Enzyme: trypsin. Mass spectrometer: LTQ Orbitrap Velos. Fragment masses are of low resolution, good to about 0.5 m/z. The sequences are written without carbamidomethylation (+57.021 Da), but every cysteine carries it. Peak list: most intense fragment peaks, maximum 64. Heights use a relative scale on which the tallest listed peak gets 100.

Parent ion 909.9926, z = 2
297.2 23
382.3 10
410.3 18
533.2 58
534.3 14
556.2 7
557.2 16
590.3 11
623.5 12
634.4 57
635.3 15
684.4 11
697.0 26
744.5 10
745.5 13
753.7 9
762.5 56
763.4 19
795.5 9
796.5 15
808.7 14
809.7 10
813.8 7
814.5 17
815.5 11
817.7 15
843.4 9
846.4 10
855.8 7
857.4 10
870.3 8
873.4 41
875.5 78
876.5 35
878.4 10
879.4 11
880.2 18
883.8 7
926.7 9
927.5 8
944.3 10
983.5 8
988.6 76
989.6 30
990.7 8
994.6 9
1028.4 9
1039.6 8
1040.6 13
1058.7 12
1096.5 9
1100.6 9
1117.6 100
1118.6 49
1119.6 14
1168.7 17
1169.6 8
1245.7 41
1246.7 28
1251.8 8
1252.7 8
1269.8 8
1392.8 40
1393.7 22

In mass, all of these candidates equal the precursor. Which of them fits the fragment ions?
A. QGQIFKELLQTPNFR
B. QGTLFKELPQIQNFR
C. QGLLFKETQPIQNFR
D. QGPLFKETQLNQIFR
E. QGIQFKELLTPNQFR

Answer A: QGQIFKELLQTPNFR.

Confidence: very high
Peak labels: 297.2 b3-NH3; 410.3 b4-NH3; 533.2 y4; 534.3 y4 M+1; 556.2 b5-H2O; 557.2 b5-NH3; 623.5 y10++; 634.4 y5; 635.3 y5 M+1; 684.4 b6-H2O; 697.0 y11++; 753.7 y12++; 762.5 y6; 763.4 y6 M+1; 817.7 y13++; 875.5 y7; 876.5 y7 M+1; 988.6 y8; 989.6 y8 M+1; 1039.6 b9-H2O; 1040.6 b9-NH3; 1117.6 y9; 1118.6 y9 M+1; 1168.7 b10-NH3; 1169.6 b10-NH3 M+1; 1245.7 y10; 1246.7 y10 M+1; 1269.8 b11-NH3; 1392.8 y11; 1393.7 y11 M+1